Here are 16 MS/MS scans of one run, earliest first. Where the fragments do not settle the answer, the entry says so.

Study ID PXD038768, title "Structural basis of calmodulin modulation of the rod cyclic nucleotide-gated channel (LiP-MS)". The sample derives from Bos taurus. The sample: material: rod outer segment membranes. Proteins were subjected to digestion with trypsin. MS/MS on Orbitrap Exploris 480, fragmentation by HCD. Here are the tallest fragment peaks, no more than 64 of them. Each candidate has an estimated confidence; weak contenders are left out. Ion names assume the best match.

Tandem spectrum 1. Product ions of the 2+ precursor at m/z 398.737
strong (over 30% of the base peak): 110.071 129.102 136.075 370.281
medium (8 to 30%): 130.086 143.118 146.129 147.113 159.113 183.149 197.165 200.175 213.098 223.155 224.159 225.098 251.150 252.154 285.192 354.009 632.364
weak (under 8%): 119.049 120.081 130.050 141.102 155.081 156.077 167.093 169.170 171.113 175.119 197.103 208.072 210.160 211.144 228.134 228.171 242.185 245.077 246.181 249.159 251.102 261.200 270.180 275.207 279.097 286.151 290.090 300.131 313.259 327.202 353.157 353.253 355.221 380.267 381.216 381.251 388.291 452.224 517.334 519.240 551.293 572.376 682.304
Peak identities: 147.113 -> y1 +K, 246.181 -> y2 +V, 572.376 -> y6, 355.221 -> y7^2+ +H, 225.098 -> b2 +SH, 353.157 -> b4 +GA, 452.224 -> b5 +V, 551.293 -> b6 +V, 129.102 -> y1-H2O, 130.086 -> y1-NH3, 228.171 -> y2-H2O, 197.103 -> a2, 110.071 -> Imm-H
Match: SHGAVVVK [85%]
Matched intensity: 25%; Measured neutral mass: 795.459 Da

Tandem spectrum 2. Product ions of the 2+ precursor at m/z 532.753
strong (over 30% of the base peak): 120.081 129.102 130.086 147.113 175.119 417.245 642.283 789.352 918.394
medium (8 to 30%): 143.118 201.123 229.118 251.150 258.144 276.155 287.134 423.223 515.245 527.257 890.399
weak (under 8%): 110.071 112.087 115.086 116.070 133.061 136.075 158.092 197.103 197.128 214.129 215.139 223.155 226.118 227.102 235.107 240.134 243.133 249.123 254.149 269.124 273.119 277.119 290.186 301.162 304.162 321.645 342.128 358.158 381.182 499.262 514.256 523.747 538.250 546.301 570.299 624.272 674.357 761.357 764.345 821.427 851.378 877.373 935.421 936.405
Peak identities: 147.113 -> y1 +K, 276.155 -> y2 +E, 423.223 -> y3 +F, 538.250 -> y4 +D, 764.345 -> y6 +PE, 851.378 -> y7 +S, 214.129 -> b2 +GR, 301.162 -> b3 +S, 527.257 -> b5 +PE, 642.283 -> b6 +D, 321.645 -> b6^2+, 789.352 -> b7 +F, 918.394 -> b8 +E, 129.102 -> y1-H2O, 130.086 -> y1-NH3, 258.144 -> y2-H2O, 197.103 -> b2-NH3, 624.272 -> b6-H2O, 499.262 -> a5, 761.357 -> a7, 890.399 -> a8, 523.747 -> precursor-H2O^2+, 227.102 -> internal PE, 249.123 -> internal FE-CO, 277.119 -> internal FE, 342.128 -> internal PED, 112.087 -> Imm-R-NH3, 120.081 -> Imm-F
Match: GRSPEDFEK [99%]
Matched intensity: 64%; Measured neutral mass: 1063.491 Da

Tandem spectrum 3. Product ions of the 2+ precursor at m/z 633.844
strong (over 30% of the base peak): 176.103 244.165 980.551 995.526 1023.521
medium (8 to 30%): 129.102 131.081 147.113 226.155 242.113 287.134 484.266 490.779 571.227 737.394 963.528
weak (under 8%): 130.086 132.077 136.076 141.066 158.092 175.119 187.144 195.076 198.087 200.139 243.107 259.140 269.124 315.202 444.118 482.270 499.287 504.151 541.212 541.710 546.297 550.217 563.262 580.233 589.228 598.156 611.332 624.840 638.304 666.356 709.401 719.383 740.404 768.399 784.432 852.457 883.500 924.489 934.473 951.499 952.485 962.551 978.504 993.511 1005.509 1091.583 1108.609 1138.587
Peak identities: 147.113 -> y1 +K, 244.165 -> y2 +P, 315.202 -> y3 +A, 499.287 -> y5 +PS, 784.432 -> y7 +RE, 883.500 -> y8 +V, 980.551 -> y9 +P, 490.779 -> y9^2+, 1108.609 -> y10 +Q, 287.134 -> b2 +(cam)-TQ, 768.399 -> b6, 952.485 -> b8 +PS, 1023.521 -> b9 +A, 129.102 -> y1-H2O, 130.086 -> y1-NH3, 226.155 -> y2-H2O, 963.528 -> y9-NH3, 1091.583 -> y10-NH3, 546.297 -> y10-NH3^2+, 269.124 -> b2-H2O, 934.473 -> b8-H2O, 1005.509 -> b9-H2O, 131.081 -> a1, 259.140 -> a2, 740.404 -> a6, 924.489 -> a8, 995.526 -> a9, 624.840 -> precursor-H2O^2+, 482.270 -> internal PVRE, 666.356 -> internal PVREPS
Match: (cam)-TQPVREPSAPK [80%]
Measured neutral mass: 1265.673 Da

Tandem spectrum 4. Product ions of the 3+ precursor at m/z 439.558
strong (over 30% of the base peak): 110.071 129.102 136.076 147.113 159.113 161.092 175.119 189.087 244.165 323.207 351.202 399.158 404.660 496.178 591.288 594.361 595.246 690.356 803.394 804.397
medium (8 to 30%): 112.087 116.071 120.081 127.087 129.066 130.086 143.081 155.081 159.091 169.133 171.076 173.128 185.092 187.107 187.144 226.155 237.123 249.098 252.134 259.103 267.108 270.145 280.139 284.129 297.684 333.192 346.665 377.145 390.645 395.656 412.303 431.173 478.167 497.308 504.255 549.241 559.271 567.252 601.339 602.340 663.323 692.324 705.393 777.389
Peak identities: 147.113 -> y1 +K, 244.165 -> y2 +P, 497.308 -> y5 +GPV, 594.361 -> y6 +P, 297.684 -> y6^2+, 267.108 -> b2 +EH, 496.178 -> b5 +DGG, 595.246 -> b6 +V, 129.102 -> y1-H2O, 130.086 -> y1-NH3, 226.155 -> y2-H2O, 705.393 -> y7-NH3, 249.098 -> b2-H2O, 478.167 -> b5-H2O, 567.252 -> a6, 252.134 -> internal PGP, 351.202 -> internal PGPV, 110.071 -> Imm-H
Match: EHDGGVQPGPVPK [99%]
Matched intensity: 34%; Measured neutral mass: 1315.652 Da

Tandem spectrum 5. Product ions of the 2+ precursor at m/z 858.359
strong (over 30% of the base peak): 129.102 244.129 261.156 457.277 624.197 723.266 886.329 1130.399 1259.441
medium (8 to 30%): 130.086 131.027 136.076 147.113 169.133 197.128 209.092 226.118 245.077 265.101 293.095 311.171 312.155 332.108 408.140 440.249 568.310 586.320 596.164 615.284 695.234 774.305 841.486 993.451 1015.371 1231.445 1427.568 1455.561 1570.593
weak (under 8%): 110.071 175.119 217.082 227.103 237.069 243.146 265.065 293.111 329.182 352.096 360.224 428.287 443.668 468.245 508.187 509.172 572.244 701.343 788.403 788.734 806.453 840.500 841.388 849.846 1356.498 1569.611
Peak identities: 147.113 -> y1 +K, 261.156 -> y2 +N, 360.224 -> y3 +V, 457.277 -> y4 +P, 586.320 -> y5 +E, 701.343 -> y6 +D, 993.451 -> y8 +YE, 624.197 -> b5, 723.266 -> b6 +V, 886.329 -> b7 +Y, 1015.371 -> b8 +E, 1130.399 -> b9 +D, 1259.441 -> b10 +E, 1356.498 -> b11 +P, 1455.561 -> b12 +V, 1569.611 -> b13 +N, 129.102 -> y1-H2O, 130.086 -> y1-NH3, 243.146 -> y2-H2O, 244.129 -> y2-NH3, 440.249 -> y4-NH3, 568.310 -> y5-H2O, 293.095 -> b2-H2O, 509.172 -> b4-H2O, 1231.445 -> a10, 1427.568 -> a12, 849.846 -> precursor-NH3^2+, 169.133 -> internal PV-CO, 197.128 -> internal PV, 209.092 -> internal EP-H2O, 217.082 -> internal SE, 227.103 -> internal EP, 245.077 -> internal ED, 293.111 -> internal YE, 311.171 -> internal PVN, 408.140 -> internal YED, 136.076 -> Imm-Y
Match: M(ox)YSED(-h2o)VYEDEPVNK [40%]; M(ox)YSE(-h2o)DVYEDEPVNK [25%]; M(ox)YS(-h2o)EDVYEDEPVNK [20%]
These differ only in where the modification sits.
Measured neutral mass: 1714.703 Da

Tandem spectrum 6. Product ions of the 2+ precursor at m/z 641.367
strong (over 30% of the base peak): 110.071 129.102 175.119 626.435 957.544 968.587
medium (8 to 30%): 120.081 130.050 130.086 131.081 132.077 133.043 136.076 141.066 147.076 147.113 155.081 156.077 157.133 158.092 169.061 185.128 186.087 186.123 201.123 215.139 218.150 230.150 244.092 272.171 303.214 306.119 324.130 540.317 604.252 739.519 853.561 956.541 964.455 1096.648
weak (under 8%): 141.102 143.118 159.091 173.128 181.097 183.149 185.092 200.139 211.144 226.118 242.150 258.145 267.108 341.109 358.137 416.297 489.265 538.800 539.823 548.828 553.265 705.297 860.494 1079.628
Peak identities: 175.119 -> y1 +R, 303.214 -> y2 +K, 416.297 -> y3 +L, 626.435 -> y5 +PI, 739.519 -> y6 +L, 853.561 -> y7 +N, 968.587 -> y8 +D, 1096.648 -> y9 +Q, 548.828 -> y9^2+, 186.087 -> b2 +AN, 1079.628 -> y9-NH3, 539.823 -> y9-H2O^2+, 540.317 -> y9-NH3^2+, 169.061 -> b2-NH3, 158.092 -> a2, 358.137 -> internal NQD
Match: ANQDNLPILKR [99%]
Matched intensity: 30%; Measured neutral mass: 1280.719 Da

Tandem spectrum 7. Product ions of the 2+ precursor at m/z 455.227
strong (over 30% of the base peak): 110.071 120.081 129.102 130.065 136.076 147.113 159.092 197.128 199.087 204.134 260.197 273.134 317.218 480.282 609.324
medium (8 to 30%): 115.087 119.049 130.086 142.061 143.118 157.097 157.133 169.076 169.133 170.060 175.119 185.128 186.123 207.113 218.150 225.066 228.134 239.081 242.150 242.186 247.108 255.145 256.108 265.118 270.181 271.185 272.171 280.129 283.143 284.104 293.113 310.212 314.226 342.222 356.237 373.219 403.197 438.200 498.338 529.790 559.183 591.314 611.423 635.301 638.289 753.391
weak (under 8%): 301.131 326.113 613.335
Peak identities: 147.113 -> y1 +K, 204.134 -> y2 +G, 317.218 -> y3 +L, 480.282 -> y4 +Y, 609.324 -> y5 +E, 301.131 -> b2 +NW, 129.102 -> y1-H2O, 130.086 -> y1-NH3, 186.123 -> y2-H2O, 591.314 -> y5-H2O, 284.104 -> b2-NH3, 273.134 -> a2, 136.076 -> Imm-Y, 159.092 -> Imm-W
Match: NWEYLGK [99%]
Matched intensity: 42%; Measured neutral mass: 908.439 Da

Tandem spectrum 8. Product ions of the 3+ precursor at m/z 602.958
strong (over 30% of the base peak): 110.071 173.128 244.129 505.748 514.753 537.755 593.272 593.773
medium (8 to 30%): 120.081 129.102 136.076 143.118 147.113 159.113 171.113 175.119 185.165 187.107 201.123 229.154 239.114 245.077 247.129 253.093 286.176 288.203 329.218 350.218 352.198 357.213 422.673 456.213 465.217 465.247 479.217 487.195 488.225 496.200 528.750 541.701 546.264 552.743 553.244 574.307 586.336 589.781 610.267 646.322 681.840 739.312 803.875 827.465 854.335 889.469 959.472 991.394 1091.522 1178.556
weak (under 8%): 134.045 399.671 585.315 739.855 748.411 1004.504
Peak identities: 175.119 -> y1 +R, 889.469 -> y7, 1091.522 -> y9 +SD, 546.264 -> y9^2+, 1178.556 -> y10 +S, 589.781 -> y10^2+, 646.322 -> y11^2+ +L, 681.840 -> y12^2+ +A, 803.875 -> y14^2+ +ED, 201.123 -> b2 +SL, 537.755 -> y9-NH3^2+, 173.128 -> a2, 110.071 -> Imm-H, 120.081 -> Imm-F
Match: SLEDALSSDTSGH(cam)FKR [60%]; SLEDALSSDTSGHFK(cam)R [10%]
These differ only in where the modification sits.
Measured neutral mass: 1805.852 Da

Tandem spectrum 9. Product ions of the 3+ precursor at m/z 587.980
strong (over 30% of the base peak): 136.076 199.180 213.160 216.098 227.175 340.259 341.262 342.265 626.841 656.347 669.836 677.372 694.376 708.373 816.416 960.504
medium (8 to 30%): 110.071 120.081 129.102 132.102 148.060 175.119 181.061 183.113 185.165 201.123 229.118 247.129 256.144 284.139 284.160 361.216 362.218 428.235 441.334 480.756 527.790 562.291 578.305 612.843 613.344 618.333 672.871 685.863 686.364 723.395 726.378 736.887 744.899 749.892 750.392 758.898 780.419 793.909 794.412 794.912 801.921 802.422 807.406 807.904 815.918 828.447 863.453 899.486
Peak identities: none
Match: no reliable match
Measured neutral mass: 1760.918 Da

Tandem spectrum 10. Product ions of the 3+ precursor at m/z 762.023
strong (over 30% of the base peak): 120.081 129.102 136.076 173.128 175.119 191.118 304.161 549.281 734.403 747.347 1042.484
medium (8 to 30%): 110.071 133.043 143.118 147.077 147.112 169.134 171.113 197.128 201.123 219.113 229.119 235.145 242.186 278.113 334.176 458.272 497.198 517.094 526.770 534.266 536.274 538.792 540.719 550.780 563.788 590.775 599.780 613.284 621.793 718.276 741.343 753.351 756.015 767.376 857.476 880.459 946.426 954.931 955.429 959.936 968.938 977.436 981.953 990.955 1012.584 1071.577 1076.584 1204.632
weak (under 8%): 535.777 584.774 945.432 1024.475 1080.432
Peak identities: 175.119 -> y1 +R, 304.161 -> y2 +E, 945.432 -> y7, 1042.484 -> y8 +P, 219.113 -> b2 +AF, 621.793 -> b11^2+, 990.955 -> b17^2+, 1024.475 -> y8-H2O, 613.284 -> b11-NH3^2+, 981.953 -> b17-H2O^2+, 191.118 -> a2, 756.015 -> precursor-H2O^3+, 143.118 -> internal LG-CO, 171.113 -> internal LG, 201.123 -> internal ID-CO, 229.119 -> internal ID, 120.081 -> Imm-F, 136.076 -> Imm-Y
Match: AFLGIDSTRKDPIYSYDER + a calcium ion in place of two protons (+37.947 Da) (site open) [40%]
Measured neutral mass: 2283.047 Da

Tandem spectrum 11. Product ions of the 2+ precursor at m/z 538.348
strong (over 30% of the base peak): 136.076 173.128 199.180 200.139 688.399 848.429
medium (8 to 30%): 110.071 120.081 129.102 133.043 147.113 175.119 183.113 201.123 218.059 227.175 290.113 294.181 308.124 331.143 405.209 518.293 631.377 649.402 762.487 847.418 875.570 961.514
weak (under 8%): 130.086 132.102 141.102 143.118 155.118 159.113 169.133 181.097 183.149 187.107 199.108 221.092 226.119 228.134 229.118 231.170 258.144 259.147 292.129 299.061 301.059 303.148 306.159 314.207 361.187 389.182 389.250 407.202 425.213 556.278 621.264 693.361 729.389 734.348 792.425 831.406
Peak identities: 147.113 -> y1 +K, 389.250 -> y3 +NK, 649.402 -> y5 +FL, 762.487 -> y6 +L, 875.570 -> y7 +I, 201.123 -> b2 +SI, 314.207 -> b3 +I, 129.102 -> y1-H2O, 130.086 -> y1-NH3, 183.113 -> b2-H2O, 173.128 -> a2, 120.081 -> Imm-F
Match: SIILFLNKK [40%]; SLILFLNKK [40%]
I/L variants: identical fragment masses.
Measured neutral mass: 1074.681 Da

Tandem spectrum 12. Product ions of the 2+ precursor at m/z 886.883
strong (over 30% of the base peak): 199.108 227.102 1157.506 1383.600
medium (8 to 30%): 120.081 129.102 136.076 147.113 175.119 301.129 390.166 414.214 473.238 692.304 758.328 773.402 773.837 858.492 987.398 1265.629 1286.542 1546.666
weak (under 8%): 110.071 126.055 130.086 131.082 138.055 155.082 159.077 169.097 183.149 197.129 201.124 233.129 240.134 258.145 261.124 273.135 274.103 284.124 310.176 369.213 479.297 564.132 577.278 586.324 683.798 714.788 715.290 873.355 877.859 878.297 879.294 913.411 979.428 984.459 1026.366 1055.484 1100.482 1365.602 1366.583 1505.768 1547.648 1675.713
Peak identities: 175.119 -> y1 +R, 758.328 -> y5, 873.355 -> y6 +D, 987.398 -> y7 +N, 1100.482 -> y8 +I, 1157.506 -> y9 +G, 1286.542 -> y10 +E, 1383.600 -> y11 +P, 692.304 -> y11^2+, 1546.666 -> y12 +Y, 773.837 -> y12^2+, 1675.713 -> y13 +E, 227.102 -> b2 +PE, 390.166 -> b3 +Y, 1366.583 -> y11-NH3, 199.108 -> a2, 233.129 -> internal YP-CO, 261.124 -> internal YP, 284.124 -> internal PEG, 120.081 -> Imm-F, 136.076 -> Imm-Y
Match: PEYPEGINDC(cam)FFER [99%]
Matched intensity: 64%; Measured neutral mass: 1771.751 Da

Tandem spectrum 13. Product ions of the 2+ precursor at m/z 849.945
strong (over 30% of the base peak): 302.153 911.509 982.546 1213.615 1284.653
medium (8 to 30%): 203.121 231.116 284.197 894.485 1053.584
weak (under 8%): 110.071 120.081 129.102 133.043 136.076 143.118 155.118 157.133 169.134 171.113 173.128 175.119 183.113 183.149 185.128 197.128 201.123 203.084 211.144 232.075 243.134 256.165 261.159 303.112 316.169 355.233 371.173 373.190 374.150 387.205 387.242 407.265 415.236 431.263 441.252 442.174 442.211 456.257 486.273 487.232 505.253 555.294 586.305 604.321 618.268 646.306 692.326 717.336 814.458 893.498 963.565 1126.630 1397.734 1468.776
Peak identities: 175.119 -> y1 +R, 505.253 -> y4 +GWS, 604.321 -> y5 +V, 814.458 -> y7 +PL, 911.509 -> y8 +P, 456.257 -> y8^2+, 982.546 -> y9 +A, 1053.584 -> y10 +A, 1213.615 -> y11 +C(cam), 1284.653 -> y12 +A, 1397.734 -> y13 +L, 1468.776 -> y14 +A, 231.116 -> b2 +VM, 302.153 -> b3 +A, 415.236 -> b4 +L, 486.273 -> b5 +A, 646.306 -> b6 +C(cam), 717.336 -> b7 +A, 586.305 -> y5-H2O, 893.498 -> y8-H2O, 894.485 -> y8-NH3, 203.121 -> a2, 387.242 -> a4, 157.133 -> internal AL-CO, 183.149 -> internal PL-CO, 185.128 -> internal AL, 203.084 -> internal MA, 211.144 -> internal PL, 232.075 -> internal AC(cam), 256.165 -> internal ALA, 303.112 -> internal AC(cam)A, 316.169 -> internal MAL, 374.150 -> internal AC(cam)AA, 387.205 -> internal MALA, 407.265 -> internal PPLV, 133.043 -> Imm-C(cam)
Match: VMALAC(cam)AAPPLVGWSR [99%]
Matched intensity: 81%; Measured neutral mass: 1697.875 Da

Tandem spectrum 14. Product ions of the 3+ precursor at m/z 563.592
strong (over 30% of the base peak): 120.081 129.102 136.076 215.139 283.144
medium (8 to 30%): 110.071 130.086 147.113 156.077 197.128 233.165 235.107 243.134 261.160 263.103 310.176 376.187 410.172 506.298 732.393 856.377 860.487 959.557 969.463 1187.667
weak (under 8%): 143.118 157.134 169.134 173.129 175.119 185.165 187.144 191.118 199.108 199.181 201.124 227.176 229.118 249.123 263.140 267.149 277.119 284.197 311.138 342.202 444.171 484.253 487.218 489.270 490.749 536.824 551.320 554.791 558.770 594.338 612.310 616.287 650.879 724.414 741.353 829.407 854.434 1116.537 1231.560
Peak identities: 156.077 -> y1 +H, 484.253 -> y4 +AEK, 612.310 -> y5 +Q, 741.353 -> y6 +E, 856.377 -> y7 +D, 969.463 -> y8 +L, 1116.537 -> y9 +F, 558.770 -> y9^2+, 1231.560 -> y10 +D, 616.287 -> y10^2+, 311.138 -> b2 +YF, 283.144 -> a2, 201.124 -> internal LD-CO, 229.118 -> internal LD, 233.165 -> internal FL-CO, 235.107 -> internal FD-CO, 261.160 -> internal FL, 263.103 -> internal FD, 376.187 -> internal DFL, 410.172 -> internal FFD, 444.171 -> internal DEQA, 110.071 -> Imm-H, 120.081 -> Imm-F, 136.076 -> Imm-Y
Match: YFFDFLDEQAEKH [99%]
Matched intensity: 55%; Measured neutral mass: 1687.754 Da

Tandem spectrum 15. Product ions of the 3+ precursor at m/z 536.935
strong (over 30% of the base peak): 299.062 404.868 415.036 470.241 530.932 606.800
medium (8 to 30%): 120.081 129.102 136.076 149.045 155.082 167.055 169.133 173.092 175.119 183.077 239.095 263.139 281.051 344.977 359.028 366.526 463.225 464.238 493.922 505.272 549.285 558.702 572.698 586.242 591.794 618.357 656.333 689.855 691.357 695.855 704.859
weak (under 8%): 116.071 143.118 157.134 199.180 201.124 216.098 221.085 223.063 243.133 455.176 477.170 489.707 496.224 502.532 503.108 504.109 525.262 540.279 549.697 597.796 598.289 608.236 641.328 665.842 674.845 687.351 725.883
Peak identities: 175.119 -> y1 +R, 505.272 -> y5, 618.357 -> y6 +I, 606.800 -> y11^2+, 656.333 -> y12^2+ +V, 704.859 -> y13^2+ +P, 470.241 -> y13^3+, 493.922 -> y14^3+ +A, 597.796 -> y11-H2O^2+, 598.289 -> y11-NH3^2+, 695.855 -> y13-H2O^2+, 183.077 -> b2-H2O, 173.092 -> a2, 530.932 -> precursor-H2O^3+
Match: EAPVDLLSQIGSSVR with a calcium ion in place of two protons (+37.947 Da); the site is not settled [40%]
Measured neutral mass: 1607.783 Da

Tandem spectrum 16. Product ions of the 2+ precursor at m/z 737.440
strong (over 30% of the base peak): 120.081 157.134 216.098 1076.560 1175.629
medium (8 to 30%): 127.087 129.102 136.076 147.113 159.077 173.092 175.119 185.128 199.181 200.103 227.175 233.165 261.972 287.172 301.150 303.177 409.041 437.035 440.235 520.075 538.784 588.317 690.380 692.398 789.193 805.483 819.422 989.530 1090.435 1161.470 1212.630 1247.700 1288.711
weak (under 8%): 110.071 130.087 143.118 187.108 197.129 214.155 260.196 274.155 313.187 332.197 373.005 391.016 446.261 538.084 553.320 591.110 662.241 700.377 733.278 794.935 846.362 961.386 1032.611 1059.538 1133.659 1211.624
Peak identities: 147.113 -> y1 +K, 446.261 -> y4 +VAE, 692.398 -> y6 +FV, 805.483 -> y7 +L, 1032.611 -> y9 +NL, 1133.659 -> y10 +T, 1247.700 -> y11 +N, 227.175 -> b2 +LI, 129.102 -> y1-H2O, 130.087 -> y1-NH3, 199.181 -> a2, 120.081 -> Imm-F
Match: LINTNLLFVVAEK [90%]
Matched intensity: 24%; Measured neutral mass: 1472.865 Da